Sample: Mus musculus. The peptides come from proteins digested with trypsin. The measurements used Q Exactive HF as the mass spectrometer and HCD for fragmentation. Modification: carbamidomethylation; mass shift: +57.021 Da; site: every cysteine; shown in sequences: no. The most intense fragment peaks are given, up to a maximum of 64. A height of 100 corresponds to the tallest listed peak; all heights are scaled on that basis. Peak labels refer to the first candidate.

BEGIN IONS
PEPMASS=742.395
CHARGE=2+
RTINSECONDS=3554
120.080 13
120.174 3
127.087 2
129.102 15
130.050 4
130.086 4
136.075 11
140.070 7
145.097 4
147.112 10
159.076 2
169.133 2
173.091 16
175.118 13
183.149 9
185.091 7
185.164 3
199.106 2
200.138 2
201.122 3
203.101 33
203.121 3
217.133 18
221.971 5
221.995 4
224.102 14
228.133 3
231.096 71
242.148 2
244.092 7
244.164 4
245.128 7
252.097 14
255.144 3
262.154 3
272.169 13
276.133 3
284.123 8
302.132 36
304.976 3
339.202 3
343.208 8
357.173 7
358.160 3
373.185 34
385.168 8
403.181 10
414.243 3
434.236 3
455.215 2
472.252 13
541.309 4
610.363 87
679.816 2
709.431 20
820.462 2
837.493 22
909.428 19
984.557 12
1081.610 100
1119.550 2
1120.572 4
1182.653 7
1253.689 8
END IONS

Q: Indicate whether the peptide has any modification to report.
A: The answer is no.

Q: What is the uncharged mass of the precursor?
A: Neutral mass = 2 × (m/z − 1.00728) = 1482.775 Da.

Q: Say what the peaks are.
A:
* 175.118 = y1 +R
* 272.169 = y2 +P
* 343.208 = y3 +A
* 414.243 = y4 +A
* 610.363 = y6 +PV
* 709.431 = y7 +V
* 837.493 = y8 +Q
* 984.557 = y9 +F
* 1081.610 = y10 +P
* 541.309 = y10(2+)
* 1182.653 = y11 +T
* 1253.689 = y12 +A
* 231.096 = b2 +TE
* 302.132 = b3 +A
* 403.181 = b4 +T
* 255.144 = y2-NH3
* 820.462 = y8-NH3
* 284.123 = b3-H2O
* 385.168 = b4-H2O
* 203.101 = a2
* 145.097 = internal AT-CO
* 173.091 = internal AT
* 199.106 = internal TP
* 200.138 = internal QV-CO
* 217.133 = internal PF-CO
* 228.133 = internal QV
* 242.148 = internal VAA
* 245.128 = internal PF
* 276.133 = internal FQ
* 339.202 = internal PVAA
* 373.185 = internal PFQ
* 472.252 = internal PFQV
* 120.080 = imm. F

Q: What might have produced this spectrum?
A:
1. TEATPFQVPVAAPR, probability 99%

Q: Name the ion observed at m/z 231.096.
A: You are looking at b2 at m/z 231.096, which corresponds to the first 2 residues (TE), charge 1+.

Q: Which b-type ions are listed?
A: b2, b3 and b4.